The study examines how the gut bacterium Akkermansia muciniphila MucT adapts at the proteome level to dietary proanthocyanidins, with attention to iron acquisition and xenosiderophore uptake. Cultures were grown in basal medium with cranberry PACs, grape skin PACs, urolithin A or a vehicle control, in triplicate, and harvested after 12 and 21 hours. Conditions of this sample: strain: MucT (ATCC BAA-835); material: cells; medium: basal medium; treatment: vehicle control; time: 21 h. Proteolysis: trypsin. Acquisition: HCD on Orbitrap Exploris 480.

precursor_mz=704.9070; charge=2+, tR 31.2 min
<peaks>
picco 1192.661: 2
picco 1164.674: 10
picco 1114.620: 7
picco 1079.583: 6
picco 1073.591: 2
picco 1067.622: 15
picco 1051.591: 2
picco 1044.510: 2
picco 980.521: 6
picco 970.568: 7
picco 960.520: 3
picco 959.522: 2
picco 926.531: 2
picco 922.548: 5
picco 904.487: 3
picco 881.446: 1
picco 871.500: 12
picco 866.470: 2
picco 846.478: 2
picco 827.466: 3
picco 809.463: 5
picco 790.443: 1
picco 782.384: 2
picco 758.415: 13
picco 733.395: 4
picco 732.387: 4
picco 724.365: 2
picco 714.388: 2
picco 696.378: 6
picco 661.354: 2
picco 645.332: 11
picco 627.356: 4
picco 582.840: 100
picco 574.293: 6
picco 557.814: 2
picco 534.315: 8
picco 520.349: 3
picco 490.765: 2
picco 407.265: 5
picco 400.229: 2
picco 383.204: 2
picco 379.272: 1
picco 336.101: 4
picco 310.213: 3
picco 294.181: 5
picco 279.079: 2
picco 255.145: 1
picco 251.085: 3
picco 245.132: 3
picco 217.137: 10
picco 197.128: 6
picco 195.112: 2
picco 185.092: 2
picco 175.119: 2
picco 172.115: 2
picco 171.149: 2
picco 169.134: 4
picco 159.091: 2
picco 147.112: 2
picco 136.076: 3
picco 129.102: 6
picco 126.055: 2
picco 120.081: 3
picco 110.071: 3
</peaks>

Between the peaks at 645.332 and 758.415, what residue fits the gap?
Here the gap is 113.083, a match for leucine or isoleucine (L/I) with its residue mass of 113.084.

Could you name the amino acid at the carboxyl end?
Arginine, written R.

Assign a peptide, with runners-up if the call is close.
MIPPVILASQSPR
Match confidence: 0.95

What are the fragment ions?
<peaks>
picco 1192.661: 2 [unknown]
picco 1164.674: 10 [y11+]
picco 1114.620: 7 [unknown]
picco 1079.583: 6 [unknown]
picco 1073.591: 2 [unknown]
picco 1067.622: 15 [y10+]
picco 1051.591: 2 [unknown]
picco 1044.510: 2 [unknown]
picco 980.521: 6 [unknown]
picco 970.568: 7 [y9+]
picco 960.520: 3 [unknown]
picco 959.522: 2 [unknown]
picco 926.531: 2 [unknown]
picco 922.548: 5 [b9+]
picco 904.487: 3 [unknown]
picco 881.446: 1 [unknown]
picco 871.500: 12 [y8+]
picco 866.470: 2 [unknown]
picco 846.478: 2 [unknown]
picco 827.466: 3 [unknown]
picco 809.463: 5 [unknown]
picco 790.443: 1 [unknown]
picco 782.384: 2 [unknown]
picco 758.415: 13 [y7+]
picco 733.395: 4 [unknown]
picco 732.387: 4 [unknown]
picco 724.365: 2 [unknown]
picco 714.388: 2 [unknown]
picco 696.378: 6 [unknown]
picco 661.354: 2 [unknown]
picco 645.332: 11 [y6+]
picco 627.356: 4 [unknown]
picco 582.840: 100 [y11++]
picco 574.293: 6 [y5+]
picco 557.814: 2 [unknown]
picco 534.315: 8 [y10++]
picco 520.349: 3 [int. PPVIL]
picco 490.765: 2 [unknown]
picco 407.265: 5 [int. IPPV]
picco 400.229: 2 [unknown]
picco 383.204: 2 [unknown]
picco 379.272: 1 [unknown]
picco 336.101: 4 [unknown]
picco 310.213: 3 [int. PVI]
picco 294.181: 5 [int. PPV]
picco 279.079: 2 [unknown]
picco 255.145: 1 [y2-NH3+]
picco 251.085: 3 [unknown]
picco 245.132: 3 [b2+]
picco 217.137: 10 [a2+]
picco 197.128: 6 [int. PV]
picco 195.112: 2 [int. PP]
picco 185.092: 2 [int. SP]
picco 175.119: 2 [y1+]
picco 172.115: 2 [unknown]
picco 171.149: 2 [unknown]
picco 169.134: 4 [int. PV-CO]
picco 159.091: 2 [unknown]
picco 147.112: 2 [unknown]
picco 136.076: 3 [unknown]
picco 129.102: 6 [unknown]
picco 126.055: 2 [unknown]
picco 120.081: 3 [unknown]
picco 110.071: 3 [unknown]
</peaks>

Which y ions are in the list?
y1, y5, y6, y7, y8, y9, y10 and y11.

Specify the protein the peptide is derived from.
dTTP/UTP pyrophosphatase (Amuc_0586, B2UPE6), residues 1 to 13.

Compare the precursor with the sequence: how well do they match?
The theoretical value, m/z 704.9027, yields a relative error of +6.1 ppm.

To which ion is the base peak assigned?
Assignment for m/z 582.840: y11++, i.e. the last 11 residues (PPVILASQSPR), charge 2+.